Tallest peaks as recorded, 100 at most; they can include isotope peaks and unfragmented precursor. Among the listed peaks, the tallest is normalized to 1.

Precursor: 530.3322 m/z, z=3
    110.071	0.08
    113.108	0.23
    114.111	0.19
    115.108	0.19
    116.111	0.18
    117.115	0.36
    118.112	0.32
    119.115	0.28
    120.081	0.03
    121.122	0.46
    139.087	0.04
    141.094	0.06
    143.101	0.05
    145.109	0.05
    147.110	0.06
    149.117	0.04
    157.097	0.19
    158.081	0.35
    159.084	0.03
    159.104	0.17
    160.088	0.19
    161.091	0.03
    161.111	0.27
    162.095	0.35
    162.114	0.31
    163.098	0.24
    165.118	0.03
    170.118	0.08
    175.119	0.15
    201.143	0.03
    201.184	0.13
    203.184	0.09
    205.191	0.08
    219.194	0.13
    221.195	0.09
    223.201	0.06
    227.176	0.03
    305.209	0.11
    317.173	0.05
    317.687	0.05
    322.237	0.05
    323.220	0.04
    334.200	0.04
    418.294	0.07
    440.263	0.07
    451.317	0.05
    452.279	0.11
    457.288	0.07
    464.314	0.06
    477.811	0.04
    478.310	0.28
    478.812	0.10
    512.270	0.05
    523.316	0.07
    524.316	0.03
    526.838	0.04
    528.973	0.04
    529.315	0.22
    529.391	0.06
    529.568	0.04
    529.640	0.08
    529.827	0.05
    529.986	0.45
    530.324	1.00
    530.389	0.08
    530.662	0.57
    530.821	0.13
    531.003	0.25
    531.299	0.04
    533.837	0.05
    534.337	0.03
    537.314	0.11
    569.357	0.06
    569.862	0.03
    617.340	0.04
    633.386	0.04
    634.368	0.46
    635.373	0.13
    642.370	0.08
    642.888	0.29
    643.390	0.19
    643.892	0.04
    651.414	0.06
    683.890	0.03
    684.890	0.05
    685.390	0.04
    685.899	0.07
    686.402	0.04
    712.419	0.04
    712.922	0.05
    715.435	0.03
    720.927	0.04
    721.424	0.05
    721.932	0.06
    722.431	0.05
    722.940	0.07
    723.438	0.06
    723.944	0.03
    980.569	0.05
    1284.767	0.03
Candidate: (+304.21)-FAK(+304.21)PPPPAR
Posterior probability: 0.99
Modifications: an iTRAQ 8-plex tag on the N-terminus and an iTRAQ 8-plex tag on K3 | Formula: C61[13C]14H121N19[15N]2O16 | Monoisotopic mass: 1587.9711 Da | Precursor error: +2.3 ppm | Matched intensity: 32% | Cleavages seen: 6 of 8 | Protein match: very-long-chain (3R)-3-hydroxyacyl-CoA dehydratase (PHATRDRAFT_44831, B7FVT1) | Position in protein: 219-227 | Observed mass: 1587.975 Da
Matched peaks:
113.108,tag reporter
114.111,tag reporter
115.108,tag reporter
116.111,tag reporter
117.115,tag reporter
118.112,tag reporter
119.115,tag reporter
121.122,tag reporter
175.119,y1
317.687,y6²⁺
440.263,y4
452.279,b1
478.310,b3²⁺
478.812,b3²⁺ M+1
523.316,b2
524.316,b2 M+1
526.838,b4²⁺
533.837,y7²⁺
534.337,y7²⁺ M+1
537.314,y5
569.357,y8²⁺
569.862,y8²⁺ M+1
617.340,y6-NH3
634.368,y6
635.373,y6 M+1

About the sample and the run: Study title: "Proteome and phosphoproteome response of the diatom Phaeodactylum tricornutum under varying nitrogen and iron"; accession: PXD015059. In terms of species, the sample is from Phaeodactylum tricornutum. Conditions of this sample: material: cells. The proteins underwent trypsin digestion. Mass spectrometer used: LTQ Orbitrap Velos.